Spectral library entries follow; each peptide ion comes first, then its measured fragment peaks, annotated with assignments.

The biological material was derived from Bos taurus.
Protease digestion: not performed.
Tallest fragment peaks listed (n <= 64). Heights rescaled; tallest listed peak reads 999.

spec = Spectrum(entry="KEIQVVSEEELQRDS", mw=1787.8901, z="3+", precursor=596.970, MZ=[102.05, 106.05, 110.07, 116.07, 120.08, 129.10, 136.08, 147.08, 169.10, 175.07, 178.15, 199.18, 215.14, 217.08, 221.08, 226.15, 240.13, 241.08, 245.11, 259.09, 309.66, 346.12, 349.21, 371.23, 377.18, 475.17, 482.26, 488.21, 499.29, 505.24, 553.78, 581.33, 592.59, 618.32, 642.00, 688.71, 697.42, 747.36, 766.44, 784.46, 786.44, 809.97, 815.35, 815.64, 842.93, 858.39, 876.40, 895.48, 913.50, 987.44, 1005.44, 1042.54, 1056.46, 1074.46, 1092.48, 1106.05, 1171.58, 1183.66, 1542.94, 1568.81, 1787.36, 1789.02, 2114.03, 2211.10], y=[155, 62, 72, 64, 105, 849, 105, 62, 46, 46, 55, 52, 67, 106, 48, 50, 45, 49, 45, 48, 80, 56, 49, 45, 275, 58, 54, 49, 204, 608, 359, 56, 87, 677, 91, 97, 531, 623, 103, 213, 63, 45, 43, 43, 72, 78, 420, 54, 290, 123, 184, 310, 53, 130, 876, 478, 468, 137, 118, 229, 86, 322, 799, 999], annotation=["imm(E)", "y1+", "", "", "", "", "", "", "", "", "", "", "", "internal SE", "y2+", "", "b2-H2O+", "internal EE-H2O", "", "internal EE", "y5++", "internal SEE", "b6++", "b3+", "y3+", "internal SEEE", "b4-NH3+", "y4-NH3+", "b4+", "y4+", "", "", "", "y5+", "", "", "b6+", "y6+", "b7-H2O+", "b7+", "", "", "", "", "", "y7-H2O+", "y7+", "b8-H2O+", "b8+", "y8-H2O+", "y8+", "b9+", "", "y9-H2O+", "y9+", "", "b10+", "", "", "b13+", "", "", "", ""])
Assignment confidence: 99%